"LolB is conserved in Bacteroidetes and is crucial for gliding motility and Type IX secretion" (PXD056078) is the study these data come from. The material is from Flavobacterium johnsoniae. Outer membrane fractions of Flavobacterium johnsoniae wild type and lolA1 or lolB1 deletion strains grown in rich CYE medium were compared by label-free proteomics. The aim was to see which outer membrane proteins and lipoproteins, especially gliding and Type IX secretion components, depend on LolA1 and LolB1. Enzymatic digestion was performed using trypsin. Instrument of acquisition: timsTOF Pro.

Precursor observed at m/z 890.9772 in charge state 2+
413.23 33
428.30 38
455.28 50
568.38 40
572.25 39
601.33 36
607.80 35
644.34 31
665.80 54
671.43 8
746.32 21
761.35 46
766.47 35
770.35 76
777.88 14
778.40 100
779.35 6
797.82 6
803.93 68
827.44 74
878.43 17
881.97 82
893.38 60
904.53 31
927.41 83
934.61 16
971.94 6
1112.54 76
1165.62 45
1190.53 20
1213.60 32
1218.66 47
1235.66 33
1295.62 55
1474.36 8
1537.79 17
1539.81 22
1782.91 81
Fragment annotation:
  878.43 y7
  1112.54 y9
  1213.60 y10
  777.88 y13^2+
  568.38 b5
  766.47 b7
  881.97 precursor-H2O^2+
Likeliest peptide: LIILDTPHPDENIYK
How sure: 0.90
Molecular formula: C82H129N19O25; Precursor mass error: -0.5 ppm; Share of listed intensity explained: 19%; Backbone bonds with an ion: 5 of 14; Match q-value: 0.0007; Protein: Alpha/beta hydrolase fold protein (Fjoh_3105, A5FF96); Position in protein: 130-144; Organism: Flavobacterium johnsoniae